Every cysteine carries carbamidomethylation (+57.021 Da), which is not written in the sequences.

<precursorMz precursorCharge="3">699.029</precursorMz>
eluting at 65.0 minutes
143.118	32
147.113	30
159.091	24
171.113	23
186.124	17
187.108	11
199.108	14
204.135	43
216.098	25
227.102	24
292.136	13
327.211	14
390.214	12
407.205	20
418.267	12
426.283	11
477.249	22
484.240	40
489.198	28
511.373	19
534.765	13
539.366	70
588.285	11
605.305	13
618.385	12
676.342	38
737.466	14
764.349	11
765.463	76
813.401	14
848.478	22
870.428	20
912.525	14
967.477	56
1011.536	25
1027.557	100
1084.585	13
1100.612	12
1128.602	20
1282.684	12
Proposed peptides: {"GIRVIPEFDTPGHAQSWGK": "firm, 99%"}
Mods: none; Calculated monoisotopic mass: 2094.0647 Da; Matched intensity: 88%; Source protein: Beta-hexosaminidase (HEXB, F6VE62); Position in protein: 263-281; Organism: Equus caballus; Measured neutral mass: 2094.065 Da; Residues whose order the peaks leave open: G1-I2, P6-E7
Annotation:
143.118	a2
147.113	y1
159.091	imm. W
171.113	b2
186.124	y2-H2O
187.108	y2-NH3
199.108	int TP
204.135	y2
216.098	int QS
227.102	int PE
327.211	b3
390.214	y3
407.205	y7++
426.283	b4
477.249	y4
484.240	y9++
489.198	int PEFD
511.373	a5
534.765	y10++
539.366	b5
605.305	y5
676.342	y6
737.466	a7
765.463	b7
813.401	y7
870.428	y8
912.525	b8
967.477	y9
1027.557	b9
1100.612	a10
1128.602	b10
1282.684	b12

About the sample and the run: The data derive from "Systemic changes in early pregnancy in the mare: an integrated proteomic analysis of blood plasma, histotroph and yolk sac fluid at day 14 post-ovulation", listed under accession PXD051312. The sample under study is from Equus caballus. The study examines systemic proteome changes in early equine pregnancy by comparing blood plasma from pregnant and non-pregnant Thoroughbred mares at day 14 after ovulation. Plasma results were aligned with proteomes of uterine fluid (histotroph) and conceptus yolk sac fluid from 14-day pregnant mares. Enzyme: trypsin. The peptide ions were fragmented by HCD.